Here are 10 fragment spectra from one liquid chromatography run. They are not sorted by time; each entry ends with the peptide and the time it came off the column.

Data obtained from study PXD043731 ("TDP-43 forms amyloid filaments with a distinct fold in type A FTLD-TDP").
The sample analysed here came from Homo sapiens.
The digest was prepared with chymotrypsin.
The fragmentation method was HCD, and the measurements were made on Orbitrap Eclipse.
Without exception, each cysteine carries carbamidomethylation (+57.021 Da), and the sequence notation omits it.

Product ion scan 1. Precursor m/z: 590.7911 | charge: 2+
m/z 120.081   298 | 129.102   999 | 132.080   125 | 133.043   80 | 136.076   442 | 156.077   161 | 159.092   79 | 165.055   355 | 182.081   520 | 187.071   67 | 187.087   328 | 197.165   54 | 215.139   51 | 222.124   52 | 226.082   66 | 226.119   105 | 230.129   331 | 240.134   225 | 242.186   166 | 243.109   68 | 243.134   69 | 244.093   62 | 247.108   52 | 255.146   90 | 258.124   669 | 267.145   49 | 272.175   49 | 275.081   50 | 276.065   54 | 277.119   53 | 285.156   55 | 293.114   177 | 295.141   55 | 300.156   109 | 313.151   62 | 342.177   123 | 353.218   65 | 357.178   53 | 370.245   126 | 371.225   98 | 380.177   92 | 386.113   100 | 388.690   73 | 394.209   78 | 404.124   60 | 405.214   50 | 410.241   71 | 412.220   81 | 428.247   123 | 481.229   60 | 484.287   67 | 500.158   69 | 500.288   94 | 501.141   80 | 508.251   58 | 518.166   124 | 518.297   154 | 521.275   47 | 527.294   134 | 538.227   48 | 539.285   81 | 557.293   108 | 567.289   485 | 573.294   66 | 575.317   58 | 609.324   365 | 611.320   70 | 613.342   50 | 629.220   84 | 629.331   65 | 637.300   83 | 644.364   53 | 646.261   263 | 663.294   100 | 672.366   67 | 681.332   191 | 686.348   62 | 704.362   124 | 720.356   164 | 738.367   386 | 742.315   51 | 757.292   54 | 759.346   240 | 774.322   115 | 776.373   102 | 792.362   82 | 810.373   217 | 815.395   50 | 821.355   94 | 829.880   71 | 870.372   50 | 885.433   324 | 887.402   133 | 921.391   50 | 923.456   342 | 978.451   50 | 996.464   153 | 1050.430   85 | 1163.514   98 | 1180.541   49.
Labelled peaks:
| m/z | ion |
|---|---|
| 156.08 | y1 |
| 255.15 | y2 |
| 342.18 | y3 |
| 567.29 | y5 |
| 681.33 | y6 |
| 810.37 | y7 |
| 923.46 | y8 |
| 258.12 | b2 |
| 792.36 | y7-H2O |
| 230.13 | a2 |
| 295.14 | internal PQS-H2O |
| 313.15 | internal PQS |
| 357.18 | internal LEN |
| 412.22 | internal PQSV |
| 159.09 | imm(W) |
Candidates:
#1 AWLENPQSVH	99%
tR = 49.3 min

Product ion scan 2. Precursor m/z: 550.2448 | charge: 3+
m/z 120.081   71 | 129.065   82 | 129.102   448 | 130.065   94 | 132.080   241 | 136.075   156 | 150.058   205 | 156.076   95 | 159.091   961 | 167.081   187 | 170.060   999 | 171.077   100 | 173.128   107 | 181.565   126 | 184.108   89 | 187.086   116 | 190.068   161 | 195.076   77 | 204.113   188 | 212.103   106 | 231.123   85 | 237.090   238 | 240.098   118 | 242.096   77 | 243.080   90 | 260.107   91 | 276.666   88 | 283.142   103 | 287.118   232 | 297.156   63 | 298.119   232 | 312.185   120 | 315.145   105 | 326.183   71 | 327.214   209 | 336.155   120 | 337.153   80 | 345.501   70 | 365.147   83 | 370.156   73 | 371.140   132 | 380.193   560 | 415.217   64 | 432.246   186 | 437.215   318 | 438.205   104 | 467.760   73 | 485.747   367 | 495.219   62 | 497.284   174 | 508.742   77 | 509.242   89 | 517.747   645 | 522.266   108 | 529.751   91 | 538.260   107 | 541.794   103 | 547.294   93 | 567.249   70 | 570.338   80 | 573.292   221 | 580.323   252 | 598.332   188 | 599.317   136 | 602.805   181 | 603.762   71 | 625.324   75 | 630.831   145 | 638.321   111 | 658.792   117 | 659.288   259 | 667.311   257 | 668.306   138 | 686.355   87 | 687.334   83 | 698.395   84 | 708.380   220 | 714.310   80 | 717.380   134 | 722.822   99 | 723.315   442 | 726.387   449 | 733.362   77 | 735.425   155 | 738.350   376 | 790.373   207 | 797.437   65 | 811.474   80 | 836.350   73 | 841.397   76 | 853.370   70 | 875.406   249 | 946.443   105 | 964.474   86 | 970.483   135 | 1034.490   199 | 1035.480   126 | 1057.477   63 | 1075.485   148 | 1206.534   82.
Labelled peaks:
| m/z | ion |
|---|---|
| 150.06 | y1 |
| 237.09 | y2 |
| 667.31 | y7 |
| 738.35 | y8 |
| 875.41 | y9 |
| 438.21 | y9++ |
| 946.44 | y10 |
| 1075.49 | y11 |
| 1206.53 | y12 |
| 603.76 | y12++ |
| 315.15 | b2 |
| 1057.48 | y11-H2O |
| 658.79 | y13-H2O++ |
| 659.29 | y13-NH3++ |
| 722.82 | y14-H2O++ |
| 723.32 | y14-NH3++ |
| 298.12 | b2-NH3 |
| 415.22 | a3 |
| 159.09 | imm(W) |
Candidates:
#1 WQQMEAHAGKASSSM	99%
tR = 28.1 min

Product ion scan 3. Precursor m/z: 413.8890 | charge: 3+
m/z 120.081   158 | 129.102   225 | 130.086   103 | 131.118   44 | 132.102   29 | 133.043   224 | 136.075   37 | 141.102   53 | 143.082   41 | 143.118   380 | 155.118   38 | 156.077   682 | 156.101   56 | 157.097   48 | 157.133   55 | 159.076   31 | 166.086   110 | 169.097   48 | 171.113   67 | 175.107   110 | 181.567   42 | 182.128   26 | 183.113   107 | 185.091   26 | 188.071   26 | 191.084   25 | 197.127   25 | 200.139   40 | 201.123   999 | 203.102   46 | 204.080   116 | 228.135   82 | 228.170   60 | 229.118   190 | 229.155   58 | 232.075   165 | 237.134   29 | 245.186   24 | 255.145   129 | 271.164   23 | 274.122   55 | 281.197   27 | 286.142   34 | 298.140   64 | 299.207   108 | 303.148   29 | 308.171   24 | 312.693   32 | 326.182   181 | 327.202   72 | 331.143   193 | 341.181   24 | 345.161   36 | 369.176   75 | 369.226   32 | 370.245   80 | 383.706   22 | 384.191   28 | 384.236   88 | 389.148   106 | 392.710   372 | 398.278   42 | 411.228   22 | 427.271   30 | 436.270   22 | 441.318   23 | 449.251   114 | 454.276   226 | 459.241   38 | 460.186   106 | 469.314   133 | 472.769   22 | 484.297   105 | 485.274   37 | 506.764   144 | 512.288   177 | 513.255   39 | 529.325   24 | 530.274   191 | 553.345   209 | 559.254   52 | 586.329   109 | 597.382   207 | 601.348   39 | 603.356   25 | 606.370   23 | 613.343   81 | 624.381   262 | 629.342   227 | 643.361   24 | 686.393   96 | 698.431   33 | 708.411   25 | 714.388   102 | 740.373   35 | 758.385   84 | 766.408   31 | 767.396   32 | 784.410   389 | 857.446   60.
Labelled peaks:
| m/z | ion |
|---|---|
| 156.08 | y1 |
| 255.15 | y2 |
| 326.18 | y3 |
| 454.28 | y4 |
| 553.35 | y5 |
| 624.38 | y6 |
| 312.69 | y6++ |
| 784.41 | y7 |
| 392.71 | y7++ |
| 449.25 | y8++ |
| 506.76 | y9++ |
| 228.14 | b3 |
| 237.13 | y2-H2O |
| 308.17 | y3-H2O |
| 200.14 | a3 |
| 286.14 | internal GLD |
| 299.21 | internal AVK |
| 331.14 | internal CAV |
| 345.16 | internal ICA |
| 370.25 | internal AVKA |
| 389.15 | internal DIC |
| 398.28 | internal VKAV |
| 459.24 | internal CAVK |
| 460.19 | internal DICA |
| 133.04 | imm(C(cam)) |
Candidates:
#1 GGLDICAVKAVH	99%
tR = 49.3 min

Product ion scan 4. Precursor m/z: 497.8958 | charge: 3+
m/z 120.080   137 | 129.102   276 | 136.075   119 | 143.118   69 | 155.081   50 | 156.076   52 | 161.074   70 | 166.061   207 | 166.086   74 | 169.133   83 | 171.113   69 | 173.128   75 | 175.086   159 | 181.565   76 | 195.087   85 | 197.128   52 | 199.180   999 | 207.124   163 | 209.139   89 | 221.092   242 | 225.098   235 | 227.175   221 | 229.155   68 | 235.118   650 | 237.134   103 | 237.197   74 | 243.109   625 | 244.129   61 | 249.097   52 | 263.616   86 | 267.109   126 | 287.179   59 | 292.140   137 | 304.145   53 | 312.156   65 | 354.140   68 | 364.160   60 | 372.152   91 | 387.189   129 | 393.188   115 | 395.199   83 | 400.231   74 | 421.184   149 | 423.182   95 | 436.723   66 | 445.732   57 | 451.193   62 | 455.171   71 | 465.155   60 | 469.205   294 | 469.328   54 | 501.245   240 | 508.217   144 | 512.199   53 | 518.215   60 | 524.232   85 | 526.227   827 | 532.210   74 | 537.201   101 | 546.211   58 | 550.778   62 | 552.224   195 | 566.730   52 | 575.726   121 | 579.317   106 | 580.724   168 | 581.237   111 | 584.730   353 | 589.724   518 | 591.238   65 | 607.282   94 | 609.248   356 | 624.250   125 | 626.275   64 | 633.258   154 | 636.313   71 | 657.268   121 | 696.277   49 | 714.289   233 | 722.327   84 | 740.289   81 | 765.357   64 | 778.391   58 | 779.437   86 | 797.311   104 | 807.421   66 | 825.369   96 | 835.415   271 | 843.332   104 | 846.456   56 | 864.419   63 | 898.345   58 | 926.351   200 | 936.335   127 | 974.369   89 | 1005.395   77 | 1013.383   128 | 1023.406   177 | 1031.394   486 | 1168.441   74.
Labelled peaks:
| m/z | ion |
|---|---|
| 243.11 | y2 |
| 372.15 | y3 |
| 469.21 | y4 |
| 526.23 | y5 |
| 263.62 | y5++ |
| 657.27 | y6 |
| 714.29 | y7 |
| 843.33 | y8 |
| 974.37 | y9 |
| 1031.39 | y10 |
| 584.73 | y11++ |
| 633.26 | y12++ |
| 227.18 | b2 |
| 778.39 | b7 |
| 835.42 | b8 |
| 225.10 | y2-H2O |
| 354.14 | y3-H2O |
| 451.19 | y4-H2O |
| 508.22 | y5-H2O |
| 696.28 | y7-H2O |
| 1013.38 | y10-H2O |
| 575.73 | y11-H2O++ |
| 624.25 | y12-H2O++ |
| 199.18 | a2 |
| 807.42 | a8 |
| 155.08 | internal GP |
| 195.09 | internal HG |
| 207.12 | internal PH-CO |
| 235.12 | internal PH |
| 249.10 | internal EH-H2O |
| 267.11 | internal EH |
| 292.14 | internal PHG |
| 364.16 | internal PEH |
| 421.18 | internal GPEH |
| 423.18 | internal PHGM |
| 455.17 | internal HGME |
| 552.22 | internal PHGME |
| 609.25 | internal PHGMEG |
Candidates:
#1 LLPHGMEGMGPEHS	99%
tR = 45.6 min

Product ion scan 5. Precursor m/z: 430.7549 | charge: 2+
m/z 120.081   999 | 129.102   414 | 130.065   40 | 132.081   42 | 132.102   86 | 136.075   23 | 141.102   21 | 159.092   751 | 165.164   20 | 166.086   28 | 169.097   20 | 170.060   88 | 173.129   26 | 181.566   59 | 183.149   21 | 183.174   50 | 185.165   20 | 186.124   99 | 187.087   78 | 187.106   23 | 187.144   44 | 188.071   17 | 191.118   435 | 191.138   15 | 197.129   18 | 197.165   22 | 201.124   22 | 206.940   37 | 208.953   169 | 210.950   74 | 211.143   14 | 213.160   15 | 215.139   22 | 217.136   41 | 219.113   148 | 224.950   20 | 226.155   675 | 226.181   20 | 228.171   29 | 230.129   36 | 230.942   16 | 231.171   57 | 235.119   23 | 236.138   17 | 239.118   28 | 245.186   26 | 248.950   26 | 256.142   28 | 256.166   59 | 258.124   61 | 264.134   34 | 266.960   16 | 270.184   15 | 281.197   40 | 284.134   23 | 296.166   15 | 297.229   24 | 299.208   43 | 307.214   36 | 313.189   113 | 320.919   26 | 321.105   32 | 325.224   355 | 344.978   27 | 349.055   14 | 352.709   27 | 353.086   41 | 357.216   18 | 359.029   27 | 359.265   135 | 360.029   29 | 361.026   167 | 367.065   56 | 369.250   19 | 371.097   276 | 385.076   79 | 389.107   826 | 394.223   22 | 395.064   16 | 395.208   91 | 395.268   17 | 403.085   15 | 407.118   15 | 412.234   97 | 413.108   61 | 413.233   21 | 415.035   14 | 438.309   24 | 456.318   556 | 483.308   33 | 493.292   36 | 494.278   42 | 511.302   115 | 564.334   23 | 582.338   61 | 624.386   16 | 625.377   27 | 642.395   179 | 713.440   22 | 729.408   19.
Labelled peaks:
| m/z | ion |
|---|---|
| 132.10 | y1 |
| 231.17 | y2 |
| 359.27 | y3 |
| 456.32 | y4 |
| 642.40 | y5 |
| 713.44 | y6 |
| 219.11 | b2 |
| 729.41 | b6 |
| 213.16 | y2-H2O |
| 438.31 | y4-H2O |
| 625.38 | y5-NH3 |
| 313.19 | y5-NH3++ |
| 191.12 | a2 |
| 325.22 | internal PKV |
| 412.23 | internal WPK |
| 511.30 | internal WPKV |
| 120.08 | imm(F) |
| 159.09 | imm(W) |
Candidates:
#1 FAWPKVL	99%
tR = 99.2 min

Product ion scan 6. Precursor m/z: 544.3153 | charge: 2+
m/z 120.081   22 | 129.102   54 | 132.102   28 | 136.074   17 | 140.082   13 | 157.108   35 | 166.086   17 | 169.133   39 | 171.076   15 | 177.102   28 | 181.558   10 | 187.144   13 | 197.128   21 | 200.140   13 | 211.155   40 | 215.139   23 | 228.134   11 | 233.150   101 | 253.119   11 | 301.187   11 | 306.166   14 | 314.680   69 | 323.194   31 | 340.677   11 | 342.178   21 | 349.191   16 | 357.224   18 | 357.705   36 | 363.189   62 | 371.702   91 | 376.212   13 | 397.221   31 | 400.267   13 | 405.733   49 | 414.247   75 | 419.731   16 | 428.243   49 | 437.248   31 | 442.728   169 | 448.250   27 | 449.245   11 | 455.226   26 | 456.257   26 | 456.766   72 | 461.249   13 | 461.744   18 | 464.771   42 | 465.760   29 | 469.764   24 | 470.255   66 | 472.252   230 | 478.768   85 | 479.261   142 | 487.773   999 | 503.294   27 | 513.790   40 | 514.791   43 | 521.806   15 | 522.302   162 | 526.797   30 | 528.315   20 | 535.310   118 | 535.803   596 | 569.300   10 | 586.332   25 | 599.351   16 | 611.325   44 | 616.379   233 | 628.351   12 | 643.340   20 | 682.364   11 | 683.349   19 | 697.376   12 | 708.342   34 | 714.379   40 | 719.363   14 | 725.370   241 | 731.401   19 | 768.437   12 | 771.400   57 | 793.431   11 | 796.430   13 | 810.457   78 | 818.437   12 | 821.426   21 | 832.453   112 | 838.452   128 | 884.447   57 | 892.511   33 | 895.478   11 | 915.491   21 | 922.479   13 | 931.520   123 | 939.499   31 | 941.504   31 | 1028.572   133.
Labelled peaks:
| m/z | ion |
|---|---|
| 132.10 | y1 |
| 233.15 | y2 |
| 616.38 | y5 |
| 731.40 | y6 |
| 832.45 | y7 |
| 931.52 | y8 |
| 357.22 | b3 |
| 472.25 | b4 |
| 628.35 | b5 |
| 314.68 | b5++ |
| 371.70 | b6++ |
| 428.24 | b7++ |
| 478.77 | b8++ |
| 215.14 | y2-H2O |
| 599.35 | y5-NH3 |
| 714.38 | y6-NH3 |
| 455.23 | b4-NH3 |
| 611.33 | b5-NH3 |
| 306.17 | b5-NH3++ |
| 725.37 | b6-NH3 |
| 363.19 | b6-NH3++ |
| 838.45 | b7-NH3 |
| 419.73 | b7-NH3++ |
| 939.50 | b8-NH3 |
| 469.76 | b8-H2O++ |
| 470.26 | b8-NH3++ |
| 535.31 | precursor-H2O++ |
| 535.80 | precursor-NH3++ |
| 200.14 | internal NI-CO |
| 228.13 | internal NI |
Candidates:
#1 RVTDRNITL	99%
tR = 32.6 min

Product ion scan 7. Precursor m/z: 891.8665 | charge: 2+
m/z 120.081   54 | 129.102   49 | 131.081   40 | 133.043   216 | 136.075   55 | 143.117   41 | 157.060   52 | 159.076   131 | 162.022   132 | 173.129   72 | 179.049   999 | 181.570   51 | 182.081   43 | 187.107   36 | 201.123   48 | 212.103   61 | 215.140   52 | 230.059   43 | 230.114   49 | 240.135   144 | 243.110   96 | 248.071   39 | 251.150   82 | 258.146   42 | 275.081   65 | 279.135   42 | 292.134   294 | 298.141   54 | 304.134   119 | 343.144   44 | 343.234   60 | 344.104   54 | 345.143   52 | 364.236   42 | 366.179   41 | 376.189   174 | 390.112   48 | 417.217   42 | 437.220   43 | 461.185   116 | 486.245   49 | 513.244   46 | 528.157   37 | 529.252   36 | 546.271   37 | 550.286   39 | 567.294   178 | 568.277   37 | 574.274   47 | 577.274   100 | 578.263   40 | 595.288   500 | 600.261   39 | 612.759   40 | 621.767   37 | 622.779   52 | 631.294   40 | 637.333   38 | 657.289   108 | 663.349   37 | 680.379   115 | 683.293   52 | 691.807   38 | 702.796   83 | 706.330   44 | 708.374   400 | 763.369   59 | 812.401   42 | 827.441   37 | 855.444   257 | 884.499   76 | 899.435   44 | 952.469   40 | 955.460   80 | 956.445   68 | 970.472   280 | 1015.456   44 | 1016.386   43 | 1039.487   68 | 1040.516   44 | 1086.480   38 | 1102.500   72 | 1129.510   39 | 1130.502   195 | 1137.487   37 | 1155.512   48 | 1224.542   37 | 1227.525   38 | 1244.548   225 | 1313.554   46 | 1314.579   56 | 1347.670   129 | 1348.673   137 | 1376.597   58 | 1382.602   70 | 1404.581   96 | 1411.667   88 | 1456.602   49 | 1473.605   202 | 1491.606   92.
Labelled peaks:
| m/z | ion |
|---|---|
| 179.05 | y1 |
| 292.13 | y2 |
| 159.08 | b2 |
| 230.11 | b3 |
| 345.14 | b4 |
| 595.29 | b6 |
| 708.37 | b7 |
| 855.44 | b8 |
| 970.47 | b9 |
| 1130.50 | b10 |
| 1244.55 | b11 |
| 622.78 | b11++ |
| 1404.58 | b12 |
| 702.80 | b12++ |
| 1491.61 | b13 |
| 212.10 | b3-H2O |
| 577.27 | b6-H2O |
| 952.47 | b9-H2O |
| 1227.53 | b11-NH3 |
| 1473.61 | b13-H2O |
| 131.08 | a2 |
| 567.29 | a6 |
| 680.38 | a7 |
| 1102.50 | a10 |
| 173.13 | internal SI-CO |
| 201.12 | internal SI |
| 230.06 | internal CS-H2O |
| 248.07 | internal CS |
| 251.15 | internal LH |
| 275.08 | internal CN |
| 364.24 | internal LHI |
| 366.18 | internal DLH |
| 376.19 | internal IFD |
| 390.11 | internal DCN |
| 437.22 | internal ADLH |
| 120.08 | imm(F) |
| 133.04 | imm(C(cam)) |
Candidates:
#1 ASADLHIFDCNCSIC	99%
tR = 76.8 min

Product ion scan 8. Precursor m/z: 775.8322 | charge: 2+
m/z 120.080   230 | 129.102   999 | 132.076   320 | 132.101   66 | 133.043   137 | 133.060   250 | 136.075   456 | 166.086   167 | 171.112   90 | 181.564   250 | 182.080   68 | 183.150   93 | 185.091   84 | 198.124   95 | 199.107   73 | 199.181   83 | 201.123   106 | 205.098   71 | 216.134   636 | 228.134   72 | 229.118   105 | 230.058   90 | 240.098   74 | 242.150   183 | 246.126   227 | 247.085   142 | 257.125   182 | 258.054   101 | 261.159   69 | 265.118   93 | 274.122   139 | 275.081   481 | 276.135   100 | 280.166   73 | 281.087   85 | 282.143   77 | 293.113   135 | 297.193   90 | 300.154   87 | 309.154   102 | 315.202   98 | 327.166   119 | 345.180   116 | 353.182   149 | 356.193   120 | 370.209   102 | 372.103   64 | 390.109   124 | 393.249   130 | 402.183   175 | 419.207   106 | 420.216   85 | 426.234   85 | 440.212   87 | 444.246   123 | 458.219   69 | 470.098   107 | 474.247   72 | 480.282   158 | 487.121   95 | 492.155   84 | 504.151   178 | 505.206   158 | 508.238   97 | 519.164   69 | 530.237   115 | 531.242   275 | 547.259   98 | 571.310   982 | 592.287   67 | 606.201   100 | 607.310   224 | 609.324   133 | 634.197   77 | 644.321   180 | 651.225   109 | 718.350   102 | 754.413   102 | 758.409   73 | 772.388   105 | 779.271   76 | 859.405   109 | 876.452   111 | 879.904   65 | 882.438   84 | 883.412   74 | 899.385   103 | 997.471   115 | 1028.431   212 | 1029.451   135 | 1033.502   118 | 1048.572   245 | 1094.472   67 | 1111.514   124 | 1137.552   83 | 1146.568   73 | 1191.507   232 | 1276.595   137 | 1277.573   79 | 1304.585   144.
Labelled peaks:
| m/z | ion |
|---|---|
| 166.09 | y1 |
| 393.25 | y3 |
| 480.28 | y4 |
| 609.32 | y5 |
| 772.39 | y6 |
| 1276.60 | y10 |
| 275.08 | b2 |
| 504.15 | b4 |
| 651.23 | b5 |
| 779.27 | b6 |
| 882.44 | y7-H2O |
| 883.41 | y7-NH3 |
| 258.05 | b2-NH3 |
| 372.10 | b3-NH3 |
| 487.12 | b4-NH3 |
| 634.20 | b5-NH3 |
| 247.09 | a2 |
| 297.19 | internal SKV-H2O |
| 315.20 | internal SKV |
| 327.17 | internal ESK-H2O |
| 345.18 | internal ESK |
| 390.11 | internal CND |
| 444.25 | internal ESKV |
| 505.21 | internal NDFQ |
| 508.24 | internal YESK |
| 120.08 | imm(F) |
| 133.04 | imm(C(cam)) |
| 136.08 | imm(Y) |
Candidates:
#1 NCNDFQYESKVF	99%
tR = 65.4 min

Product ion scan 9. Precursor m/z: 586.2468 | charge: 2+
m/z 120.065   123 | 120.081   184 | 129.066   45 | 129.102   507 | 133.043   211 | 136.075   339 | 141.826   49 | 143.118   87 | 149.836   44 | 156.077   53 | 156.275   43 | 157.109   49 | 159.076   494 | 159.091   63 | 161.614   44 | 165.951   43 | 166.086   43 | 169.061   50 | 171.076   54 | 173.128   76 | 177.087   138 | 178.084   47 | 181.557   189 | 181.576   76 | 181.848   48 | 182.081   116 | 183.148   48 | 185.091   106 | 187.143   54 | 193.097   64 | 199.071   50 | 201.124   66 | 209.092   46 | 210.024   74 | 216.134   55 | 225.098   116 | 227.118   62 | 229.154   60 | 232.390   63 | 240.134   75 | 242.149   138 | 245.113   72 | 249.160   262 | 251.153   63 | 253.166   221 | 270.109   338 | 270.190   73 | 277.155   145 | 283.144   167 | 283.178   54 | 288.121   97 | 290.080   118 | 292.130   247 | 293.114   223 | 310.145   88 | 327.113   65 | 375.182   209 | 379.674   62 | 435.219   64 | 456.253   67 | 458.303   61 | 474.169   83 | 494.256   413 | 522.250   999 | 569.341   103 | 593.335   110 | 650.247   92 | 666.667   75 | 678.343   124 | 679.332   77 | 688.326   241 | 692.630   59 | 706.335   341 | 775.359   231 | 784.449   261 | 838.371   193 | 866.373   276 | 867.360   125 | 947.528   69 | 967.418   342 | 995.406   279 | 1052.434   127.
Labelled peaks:
| m/z | ion |
|---|---|
| 120.07 | y1 |
| 177.09 | y2 |
| 650.25 | y6 |
| 375.18 | b3 |
| 522.25 | b4 |
| 706.34 | b6 |
| 866.37 | b7 |
| 995.41 | b8 |
| 1052.43 | b9 |
| 159.08 | y2-H2O |
| 288.12 | y3-H2O |
| 227.12 | b2-NH3 |
| 688.33 | b6-H2O |
| 494.26 | a4 |
| 678.34 | a6 |
| 838.37 | a7 |
| 967.42 | a8 |
| 474.17 | internal PSCE |
| 120.08 | imm(F) |
| 133.04 | imm(C(cam)) |
Candidates:
#1 RSMFPSCEGT	99%
tR = 37.8 min

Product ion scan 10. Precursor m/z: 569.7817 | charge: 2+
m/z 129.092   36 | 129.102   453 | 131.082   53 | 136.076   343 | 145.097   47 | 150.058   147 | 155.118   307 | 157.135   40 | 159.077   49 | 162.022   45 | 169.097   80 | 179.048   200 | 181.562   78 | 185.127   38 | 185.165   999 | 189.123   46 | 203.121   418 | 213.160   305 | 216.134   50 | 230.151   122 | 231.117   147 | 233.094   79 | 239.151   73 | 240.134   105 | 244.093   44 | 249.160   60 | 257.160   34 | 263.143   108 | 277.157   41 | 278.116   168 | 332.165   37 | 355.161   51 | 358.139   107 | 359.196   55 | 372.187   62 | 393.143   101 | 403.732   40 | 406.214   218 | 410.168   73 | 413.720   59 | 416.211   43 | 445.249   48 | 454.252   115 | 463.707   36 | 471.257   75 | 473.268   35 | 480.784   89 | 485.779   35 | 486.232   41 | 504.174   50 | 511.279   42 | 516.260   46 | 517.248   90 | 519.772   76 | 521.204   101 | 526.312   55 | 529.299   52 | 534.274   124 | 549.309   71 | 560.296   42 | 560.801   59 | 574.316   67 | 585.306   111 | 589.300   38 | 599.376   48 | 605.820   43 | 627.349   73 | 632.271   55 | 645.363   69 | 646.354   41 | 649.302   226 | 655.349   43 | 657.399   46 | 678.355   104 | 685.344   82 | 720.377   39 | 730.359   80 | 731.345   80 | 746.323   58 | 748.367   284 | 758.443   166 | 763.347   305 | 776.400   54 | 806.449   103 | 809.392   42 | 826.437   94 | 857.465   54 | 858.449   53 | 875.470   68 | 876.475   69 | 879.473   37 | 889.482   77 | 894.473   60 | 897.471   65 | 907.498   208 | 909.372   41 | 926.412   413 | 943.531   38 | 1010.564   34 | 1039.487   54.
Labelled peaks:
| m/z | ion |
|---|---|
| 179.05 | y1 |
| 278.12 | y2 |
| 406.21 | y3 |
| 534.27 | y4 |
| 649.30 | y5 |
| 763.35 | y6 |
| 926.41 | y7 |
| 463.71 | y7++ |
| 1039.49 | y8 |
| 213.16 | b2 |
| 516.26 | y4-H2O |
| 517.25 | y4-NH3 |
| 632.27 | y5-NH3 |
| 746.32 | y6-NH3 |
| 909.37 | y7-NH3 |
| 185.17 | a2 |
| 358.14 | internal NDQ |
| 372.19 | internal DQK |
| 393.14 | internal YND |
| 471.26 | internal DQKV |
| 486.23 | internal NDQK |
| 521.20 | internal YNDQ |
| 136.08 | imm(Y) |
Candidates:
#1 VIYNDQKVC	99%
tR = 24.9 min